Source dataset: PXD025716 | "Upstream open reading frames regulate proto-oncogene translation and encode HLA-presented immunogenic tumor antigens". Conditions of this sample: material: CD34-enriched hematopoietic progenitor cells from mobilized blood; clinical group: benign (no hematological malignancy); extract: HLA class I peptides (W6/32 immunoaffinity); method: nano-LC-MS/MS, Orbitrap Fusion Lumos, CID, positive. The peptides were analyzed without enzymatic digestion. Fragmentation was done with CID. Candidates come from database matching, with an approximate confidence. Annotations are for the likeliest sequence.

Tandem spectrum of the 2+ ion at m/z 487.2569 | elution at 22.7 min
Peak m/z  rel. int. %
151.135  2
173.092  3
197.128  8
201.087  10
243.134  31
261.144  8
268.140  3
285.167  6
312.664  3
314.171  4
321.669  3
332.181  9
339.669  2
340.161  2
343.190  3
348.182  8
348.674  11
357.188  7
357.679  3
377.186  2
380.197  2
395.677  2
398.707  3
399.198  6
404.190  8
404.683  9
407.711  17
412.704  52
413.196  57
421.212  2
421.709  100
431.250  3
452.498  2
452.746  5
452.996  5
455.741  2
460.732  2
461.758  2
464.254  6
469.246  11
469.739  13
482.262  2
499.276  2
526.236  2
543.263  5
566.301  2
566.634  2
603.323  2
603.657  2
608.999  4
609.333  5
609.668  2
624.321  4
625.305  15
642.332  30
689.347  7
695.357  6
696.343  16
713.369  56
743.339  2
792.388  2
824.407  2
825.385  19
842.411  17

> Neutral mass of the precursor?
First m/z − 1.00728, then × 2: 972.499 Da.

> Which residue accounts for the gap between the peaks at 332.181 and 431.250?
The gap is 99.069, which matches valine (V), residue mass 99.068.

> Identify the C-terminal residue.
L/I = leucine or isoleucine.

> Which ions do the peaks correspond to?
* 261.144 = y2
* 332.181 = y3
* 431.250 = y4
* 689.347 = y7
* 285.167 = b2
* 543.263 = b5
* 642.332 = b6
* 321.669 = b6++
* 713.369 = b7
* 357.188 = b7++
* 842.411 = b8
* 421.709 = b8++
* 243.134 = y2-H2O
* 314.171 = y3-H2O
* 268.140 = b2-NH3
* 526.236 = b5-NH3
* 624.321 = b6-H2O
* 625.305 = b6-NH3
* 312.664 = b6-H2O++
* 695.357 = b7-H2O
* 696.343 = b7-NH3
* 348.182 = b7-H2O++
* 348.674 = b7-NH3++
* 824.407 = b8-H2O
* 825.385 = b8-NH3
* 412.704 = b8-H2O++
* 413.196 = b8-NH3++
* 173.092 = internal-AE-CO
* 201.087 = internal-AE

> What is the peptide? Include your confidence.
- QRSGNVAEL | 0.99

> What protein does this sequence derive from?
Nuclear autoantigenic sperm protein (NASP, P49321), residues 660 to 668.

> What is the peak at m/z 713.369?
That's b7 at m/z 713.369, in other words the first 7 residues (QRSGNVA), charge 1+.